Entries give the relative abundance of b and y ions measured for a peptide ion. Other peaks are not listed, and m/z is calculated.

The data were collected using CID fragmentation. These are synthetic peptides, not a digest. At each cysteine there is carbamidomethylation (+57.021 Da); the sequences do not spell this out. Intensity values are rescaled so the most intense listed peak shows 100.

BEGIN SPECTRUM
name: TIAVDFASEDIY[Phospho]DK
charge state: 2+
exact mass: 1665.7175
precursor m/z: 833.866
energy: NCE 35
• 262.140 → 9.0 <y2+>
• 286.176 → 31.0 <b3+>
• 385.245 → 23.0 <b4+>
• 475.181 → 17.0 <y7++>
• 500.271 → 24.0 <b5+>
• 505.169 → 61.0 <y3+>
• 510.700 → 8.0 <y8++>
• 584.234 → 20.0 <y9++>
• 618.253 → 19.0 <y4+>
• 641.747 → 12.0 <y10++>
• 647.340 → 26.0 <b6+>
• 691.282 → 30.0 <y11++>
• 718.377 → 52.0 <b7+>
• 726.800 → 100.0 <y12++>
• 733.280 → 52.0 <y5+>
• 783.342 → 37.0 <y13++>
• 805.409 → 83.0 <b8+>
• 862.323 → 30.0 <y6+>
• 934.452 → 18.0 <b9+>
• 949.355 → 71.0 <y7+>
• 1020.392 → 69.0 <y8+>
• 1049.479 → 13.0 <b10+>
• 1162.563 → 25.0 <b11+>
• 1167.461 → 49.0 <y9+>
• 1282.488 → 92.0 <y10+>
• 1381.556 → 26.0 <y11+>
• 1405.592 → 14.0 <b12+>
• 1452.593 → 46.0 <y12+>
• 1520.619 → 13.0 <b13+>
END SPECTRUM

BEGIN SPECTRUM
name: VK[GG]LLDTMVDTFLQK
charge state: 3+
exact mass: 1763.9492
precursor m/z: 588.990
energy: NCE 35
• 275.171 → 5.0 <y2+>
• 342.214 → 5.0 <b2+>
• 376.203 → 3.0 <y6++>
• 388.255 → 12.0 <y3+>
• 392.732 → 8.0 <b6++>
• 425.737 → 48.0 <y7++>
• 455.298 → 3.0 <b3+>
• 458.252 → 44.0 <b7++>
• 491.257 → 11.0 <y8++>
• 507.786 → 98.0 <b8++>
• 535.324 → 19.0 <y4+>
• 541.781 → 5.0 <y9++>
• 565.300 → 15.0 <b9++>
• 568.382 → 6.0 <b4+>
• 599.295 → 1.0 <y10++>
• 615.824 → 24.0 <b10++>
• 636.372 → 27.0 <y5+>
• 683.409 → 7.0 <b5+>
• 689.358 → 3.0 <b11++>
• 712.379 → 3.0 <y12++>
• 745.900 → 11.0 <b12++>
• 751.398 → 100.0 <y6+>
• 784.456 → 26.0 <b6+>
• 809.929 → 12.0 <b13++>
• 833.448 → 10.0 <y13++>
• 850.467 → 43.0 <y7+>
• 915.497 → 45.0 <b7+>
• 981.507 → 2.0 <y8+>
• 1014.565 → 2.0 <b8+>
END SPECTRUM

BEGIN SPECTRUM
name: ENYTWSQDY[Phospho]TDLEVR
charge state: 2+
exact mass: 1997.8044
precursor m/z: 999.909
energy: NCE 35
• 403.230 → 12.0 <y3+>
• 407.156 → 2.0 <b3+>
• 488.213 → 1.0 <y7++>
• 508.204 → 4.0 <b4+>
• 516.314 → 6.0 <y4+>
• 631.341 → 11.0 <y5+>
• 653.272 → 3.0 <y10++>
• 694.283 → 5.0 <b5+>
• 732.389 → 19.0 <y6+>
• 746.311 → 10.0 <y11++>
• 781.315 → 3.0 <b6+>
• 796.835 → 14.0 <y12++>
• 878.367 → 23.0 <y13++>
• 909.374 → 7.0 <b7+>
• 935.388 → 11.0 <y14++>
• 975.418 → 21.0 <y7+>
• 1024.401 → 4.0 <b8+>
• 1090.445 → 27.0 <y8+>
• 1218.504 → 7.0 <y9+>
• 1267.430 → 3.0 <b9+>
• 1305.536 → 100.0 <y10+>
• 1368.478 → 2.0 <b10+>
• 1483.505 → 3.0 <b11+>
• 1491.615 → 27.0 <y11+>
• 1592.663 → 14.0 <y12+>
• 1596.589 → 5.0 <b12+>
• 1725.632 → 4.0 <b13+>
• 1824.700 → 3.0 <b14+>
END SPECTRUM